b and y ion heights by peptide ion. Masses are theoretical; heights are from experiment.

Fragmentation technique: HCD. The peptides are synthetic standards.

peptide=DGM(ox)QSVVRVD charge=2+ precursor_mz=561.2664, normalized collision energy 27
#1 (674.383 999) [y6]
#2 (389.214 883) [y3]
#3 (488.283 817) [y4]
#4 (802.442 627) [y7]
#5 (320.091 576) [b3]
#6 (587.351 534) [y5]
#7 (445.213 467) [b8^2+]
#8 (475.242 291) [y8^2+]
#9 (448.150 184) [b4]
#10 (494.748 173) [b9^2+]
#11 (233.113 145) [y2]
#12 (173.056 107) [b2]
#13 (889.420 105) [b8]
#14 (503.753 94) [y9^2+]
#15 (535.182 93) [b5]
#16 (634.250 77) [b6]
#17 (733.319 75) [b7]
#18 (1006.499 74) [y9]
#19 (401.725 36) [y7^2+]
#20 (134.045 33) [y1]
#21 (949.477 21) [y8]
#22 (988.488 7) [b9]

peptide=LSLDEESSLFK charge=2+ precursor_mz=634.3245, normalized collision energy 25
#1 (954.441 999) [y8]
#2 (1067.526 793) [y9]
#3 (201.123 736) [b2]
#4 (1154.558 552) [y10]
#5 (839.415 425) [y7]
#6 (534.266 398) [y9^2+]
#7 (710.372 279) [y6]
#8 (581.329 201) [y5]
#9 (429.234 158) [b4]
#10 (294.181 138) [y2]
#11 (577.782 101) [y10^2+]
#12 (147.113 95) [y1]
#13 (494.297 87) [y4]
#14 (558.277 37) [b5]
#15 (407.265 37) [y3]
#16 (314.207 27) [b3]
#17 (687.320 22) [b6]
#18 (774.352 19) [b7]
#19 (861.384 13) [b8]
#20 (1121.536 10) [b10]
#21 (477.724 9) [y8^2+]
#22 (974.468 9) [b9]
#23 (420.211 7) [y7^2+]

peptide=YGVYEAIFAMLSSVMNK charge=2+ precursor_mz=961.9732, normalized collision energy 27
#1 (1127.559 999) [y10]
#2 (980.490 567) [y9]
#3 (1240.643 409) [y11]
#4 (1311.680 386) [y12]
#5 (909.453 381) [y8]
#6 (665.329 346) [y6]
#7 (320.160 305) [b3]
#8 (778.413 263) [y7]
#9 (683.304 251) [b6]
#10 (1440.723 216) [y13]
#11 (796.388 214) [b7]
#12 (392.196 210) [y3]
#13 (578.297 205) [y5]
#14 (221.092 146) [b2]
#15 (261.156 136) [y2]
#16 (1603.786 113) [y14]
#17 (1014.493 110) [b9]
#18 (612.266 105) [b5]
#19 (943.456 99) [b8]
#20 (455.230 92) [y8^2+]
#21 (1145.534 88) [b10]
#22 (491.265 82) [y4]
#23 (483.224 70) [b4]
#24 (147.113 40) [y1]
#25 (1258.618 40) [b11]
#26 (802.397 28) [y14^2+]
#27 (1345.650 27) [b12]

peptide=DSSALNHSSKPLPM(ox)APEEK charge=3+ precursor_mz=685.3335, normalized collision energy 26
#1 (817.376 999) [y7]
#2 (889.923 720) [b17^2+]
#3 (1027.480 652) [b10]
#4 (1027.513 652) [y9]
#5 (790.891 594) [y14^2+]
#6 (409.192 591) [y7^2+]
#7 (619.312 551) [b12^2+]
#8 (276.155 486) [y2]
#9 (847.433 408) [y15^2+]
#10 (733.869 381) [y13^2+]
#11 (514.260 377) [y9^2+]
#12 (926.467 365) [y17^2+]
#13 (954.444 275) [b18^2+]
#14 (882.951 274) [y16^2+]
#15 (665.340 272) [y12^2+]
#16 (203.066 172) [b2]
#17 (147.113 166) [y1]
#18 (361.135 161) [b4]
#19 (776.875 143) [b15^2+]
#20 (899.385 140) [b9]
#21 (725.321 135) [b7]
#22 (1237.617 134) [b12]
#23 (474.219 125) [b5]
#24 (562.770 116) [b11^2+]
#25 (812.353 110) [b8]
#26 (502.251 110) [y4]
#27 (573.288 78) [y5]
#28 (741.356 74) [b14^2+]
#29 (825.401 73) [b16^2+]
#30 (290.098 68) [b3]
#31 (578.308 63) [y10^2+]
#32 (930.460 63) [y8]
#33 (621.824 61) [y11^2+]
#34 (720.323 59) [y6]
#35 (588.262 54) [b6]

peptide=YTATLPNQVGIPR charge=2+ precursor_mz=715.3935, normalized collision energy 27
#1 (880.500 999) [y8]
#2 (993.584 115) [y9]
#3 (1094.632 110) [y10]
#4 (1165.669 105) [y11]
#5 (1045.531 102) [b10]
#6 (272.172 90) [y2]
#7 (440.754 90) [y8^2+]
#8 (442.277 65) [y4]
#9 (437.203 63) [b4]
#10 (265.118 51) [b2]
#11 (497.296 46) [y9^2+]
#12 (550.287 42) [b5]
#13 (783.447 23) [y7]
#14 (541.346 17) [y5]
#15 (583.338 9) [y11^2+]
#16 (336.155 8) [b3]
#17 (633.862 7) [y12^2+]

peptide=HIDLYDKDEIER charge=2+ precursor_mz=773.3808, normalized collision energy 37
#1 (175.119 999) [y1]
#2 (1295.611 769) [y10]
#3 (251.150 659) [b2]
#4 (789.410 633) [y6]
#5 (546.288 599) [y4]
#6 (366.177 365) [b3]
#7 (1180.584 336) [y9]
#8 (1067.500 314) [y8]
#9 (904.437 259) [y7]
#10 (661.315 228) [y5]
#11 (1408.695 149) [y11]
#12 (417.246 146) [y3]
#13 (479.261 125) [b4]

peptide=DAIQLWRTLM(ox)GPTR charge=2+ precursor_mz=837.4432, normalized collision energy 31
#1 (779.930 999) [y13^2+]
#2 (300.155 160) [b3]
#3 (175.119 153) [y1]
#4 (428.214 132) [b4]
#5 (430.241 130) [y4]
#6 (791.408 116) [y7]
#7 (883.478 102) [b7]
#8 (1244.646 83) [b10]
#9 (541.298 77) [b5]
#10 (1097.610 72) [b9]
#11 (187.071 32) [b2]
#12 (690.360 26) [y6]
#13 (577.276 25) [y5]
#14 (373.219 23) [y3]